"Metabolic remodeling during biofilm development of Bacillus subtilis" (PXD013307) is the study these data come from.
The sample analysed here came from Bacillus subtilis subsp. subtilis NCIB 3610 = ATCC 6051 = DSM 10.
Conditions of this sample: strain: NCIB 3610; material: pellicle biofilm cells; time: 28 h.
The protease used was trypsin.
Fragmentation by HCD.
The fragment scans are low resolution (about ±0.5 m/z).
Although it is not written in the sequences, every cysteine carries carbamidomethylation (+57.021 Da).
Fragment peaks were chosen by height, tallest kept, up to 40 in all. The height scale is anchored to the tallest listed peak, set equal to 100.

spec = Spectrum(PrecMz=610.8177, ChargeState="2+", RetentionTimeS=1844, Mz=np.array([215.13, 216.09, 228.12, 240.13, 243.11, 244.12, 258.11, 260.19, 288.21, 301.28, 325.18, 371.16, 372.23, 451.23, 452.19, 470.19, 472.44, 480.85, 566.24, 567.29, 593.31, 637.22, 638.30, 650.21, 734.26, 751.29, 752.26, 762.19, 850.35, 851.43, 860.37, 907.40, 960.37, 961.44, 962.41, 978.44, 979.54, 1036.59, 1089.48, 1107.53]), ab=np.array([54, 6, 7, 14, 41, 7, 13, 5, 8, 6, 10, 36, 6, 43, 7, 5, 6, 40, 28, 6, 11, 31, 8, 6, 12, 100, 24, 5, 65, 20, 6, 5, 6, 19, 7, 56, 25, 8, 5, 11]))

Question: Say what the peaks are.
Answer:
288.21,y2 +IR
451.23,y3 +Y
566.24,y4 +D
637.22,y5 +A
751.29,y6 +N
850.35,y7 +V
978.44,y8 +Q
1107.53,y9 +E
243.11,b2 +LE
371.16,b3 +Q
470.19,b4 +V
734.26,y6-NH3
960.37,y8-H2O
961.44,y8-NH3
480.85,y8-H2O 2+
1089.48,y9-H2O
215.13,a2
372.23,b3 isotope
752.26,y6 isotope
851.43,y7 isotope
962.41,y8-NH3 isotope
979.54,y8 isotope

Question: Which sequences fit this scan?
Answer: LEQVNADYIR
Match probability: 99%
Other possibilities: -

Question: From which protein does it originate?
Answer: Fructosamine kinase FrlD (frlD, O32153), residues 61 to 70.

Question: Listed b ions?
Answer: b2, b3 and b4.

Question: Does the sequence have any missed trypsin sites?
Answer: No missed cleavages.

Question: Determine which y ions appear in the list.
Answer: y2, y3, y4, y5, y6, y7, y8 and y9.